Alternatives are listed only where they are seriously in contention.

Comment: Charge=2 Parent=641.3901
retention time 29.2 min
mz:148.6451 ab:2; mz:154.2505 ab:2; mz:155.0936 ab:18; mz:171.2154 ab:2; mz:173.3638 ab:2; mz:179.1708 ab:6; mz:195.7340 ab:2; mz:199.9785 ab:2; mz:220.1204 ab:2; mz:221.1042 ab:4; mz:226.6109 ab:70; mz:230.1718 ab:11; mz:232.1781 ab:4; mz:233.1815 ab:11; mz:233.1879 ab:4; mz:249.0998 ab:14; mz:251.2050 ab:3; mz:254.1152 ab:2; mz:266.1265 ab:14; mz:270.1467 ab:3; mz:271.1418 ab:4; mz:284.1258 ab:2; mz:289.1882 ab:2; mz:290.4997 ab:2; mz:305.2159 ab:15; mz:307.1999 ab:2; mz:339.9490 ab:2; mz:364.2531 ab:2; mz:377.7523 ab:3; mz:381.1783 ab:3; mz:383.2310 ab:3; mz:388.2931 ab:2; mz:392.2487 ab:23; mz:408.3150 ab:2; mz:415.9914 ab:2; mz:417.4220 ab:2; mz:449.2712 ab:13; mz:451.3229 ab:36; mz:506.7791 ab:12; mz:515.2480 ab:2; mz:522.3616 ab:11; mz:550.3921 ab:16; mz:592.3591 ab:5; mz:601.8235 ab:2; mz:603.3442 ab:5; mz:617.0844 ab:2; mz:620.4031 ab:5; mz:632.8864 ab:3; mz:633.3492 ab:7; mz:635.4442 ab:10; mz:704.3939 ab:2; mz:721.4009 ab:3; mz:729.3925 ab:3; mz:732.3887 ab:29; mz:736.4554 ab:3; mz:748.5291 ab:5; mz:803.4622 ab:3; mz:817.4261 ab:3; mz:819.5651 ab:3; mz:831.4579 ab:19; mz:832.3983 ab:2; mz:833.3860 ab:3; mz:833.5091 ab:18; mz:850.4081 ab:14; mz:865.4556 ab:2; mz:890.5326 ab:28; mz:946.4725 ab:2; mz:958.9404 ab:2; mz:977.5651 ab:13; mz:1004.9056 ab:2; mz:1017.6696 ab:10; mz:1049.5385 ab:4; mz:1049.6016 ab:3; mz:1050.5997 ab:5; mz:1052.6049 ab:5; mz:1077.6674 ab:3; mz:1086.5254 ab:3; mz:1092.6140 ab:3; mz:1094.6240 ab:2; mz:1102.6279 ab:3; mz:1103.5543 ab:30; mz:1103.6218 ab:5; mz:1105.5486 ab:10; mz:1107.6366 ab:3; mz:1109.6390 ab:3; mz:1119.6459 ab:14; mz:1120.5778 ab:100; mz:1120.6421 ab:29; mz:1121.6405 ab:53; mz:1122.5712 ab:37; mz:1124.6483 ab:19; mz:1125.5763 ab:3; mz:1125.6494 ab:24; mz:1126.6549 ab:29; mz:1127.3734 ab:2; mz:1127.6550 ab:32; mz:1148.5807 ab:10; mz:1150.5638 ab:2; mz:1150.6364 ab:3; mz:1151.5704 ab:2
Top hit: [+304.2071]-SGPGEVK[+304.2071]
Estimated confidence: confident
Other possibilities: none found
Modifications: a TMTpro tag on the N-terminus and a TMTpro tag on K7 | Formula: C44[13C]14H98N10[15N]4O17 | Theoretical neutral mass: 1280.7585 Da | Precursor error: +5.5 ppm | Matched intensity: 22% | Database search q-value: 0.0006 | Protein: Synaptotagmin-7 (Syt7, Q9R0N7) | Protein positions: 376-382 | Protein's organism: Mus musculus | Stretches of unproven order: none
Identified fragments:
451.32 → y1
550.39 → y2
736.46 → y4
833.51 → y5
890.53 → y6
392.25 → b1
449.27 → b2
603.34 → b4
732.39 → b5
831.46 → b6
364.25 → a1
704.39 → a5
803.46 → a6
305.22 → whole tag

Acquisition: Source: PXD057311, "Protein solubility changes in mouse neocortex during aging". The sample comes from Mus musculus. The study examines how protein solubility changes in mouse neocortex during aging, profiling the insoluble proteome (insolubilome) as a readout of proteostasis. Neocortex tissue fractions from mice of different ages were labelled with 18-plex TMT, pooled and fractionated, so every run contains all conditions. Neocortex tissue fractions run on short gels, in-gel trypsin digestion, TMT 18-plex labelling, pooling, basic pH reverse phase fractionation, nano C18 LC-MS/MS (90 min gradient) in data-dependent HCD mode on an Orbitrap. Sample conditions: run type: fraction series; material: neocortex; fraction: basic pH fraction 64. Proteolysis was carried out with trypsin. Acquisition details: instrument Orbitrap Exploris 480, fragmentation HCD.